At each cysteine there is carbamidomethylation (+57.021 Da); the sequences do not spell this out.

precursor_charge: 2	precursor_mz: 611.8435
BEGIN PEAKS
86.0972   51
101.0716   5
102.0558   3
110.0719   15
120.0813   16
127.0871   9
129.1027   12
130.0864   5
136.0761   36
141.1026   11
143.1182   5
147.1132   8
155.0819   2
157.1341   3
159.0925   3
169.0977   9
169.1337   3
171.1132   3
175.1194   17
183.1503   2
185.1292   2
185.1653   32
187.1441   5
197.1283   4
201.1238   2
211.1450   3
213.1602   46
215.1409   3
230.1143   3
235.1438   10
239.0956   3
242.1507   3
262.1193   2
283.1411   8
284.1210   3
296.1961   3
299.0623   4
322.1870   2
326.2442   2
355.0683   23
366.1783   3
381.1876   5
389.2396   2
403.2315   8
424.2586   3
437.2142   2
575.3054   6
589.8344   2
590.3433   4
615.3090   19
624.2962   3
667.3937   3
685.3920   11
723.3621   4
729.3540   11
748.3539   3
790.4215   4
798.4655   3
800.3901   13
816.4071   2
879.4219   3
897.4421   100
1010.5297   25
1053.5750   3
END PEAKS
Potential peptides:
- IVLPANPDLDR: 50%
- LVLPANPDLDR: 50%
Observed mass: 1221.672 Da
Annotated peaks, taking the likeliest candidate:
* 86.0972 = Imm-L/I
* 141.1026 = internal PA-CO
* 169.0977 = internal PA
* 175.1194 = y1
* 183.1503 = internal LP-CO
* 185.1653 = a2
* 211.1450 = internal LP
* 213.1602 = b2
* 283.1411 = internal PAN
* 326.2442 = b3
* 403.2315 = y3
* 615.3090 = y5
* 729.3540 = y6
* 800.3901 = y7
* 897.4421 = y8
* 1010.5297 = y9

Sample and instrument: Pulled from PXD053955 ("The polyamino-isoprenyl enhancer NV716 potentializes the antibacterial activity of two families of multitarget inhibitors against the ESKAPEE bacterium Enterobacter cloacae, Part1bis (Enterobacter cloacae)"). Sampled organism(s): Enterobacter cloacae. Experimental condition: strain: ATCC 23355; material: cell lysate; extract: streptavidin enrichment of click-labelled proteins. Cleaved with trypsin. Measurements were performed with Q Exactive Plus as the instrument. Fragments with a clear isotope pattern were recalculated as singly charged ions.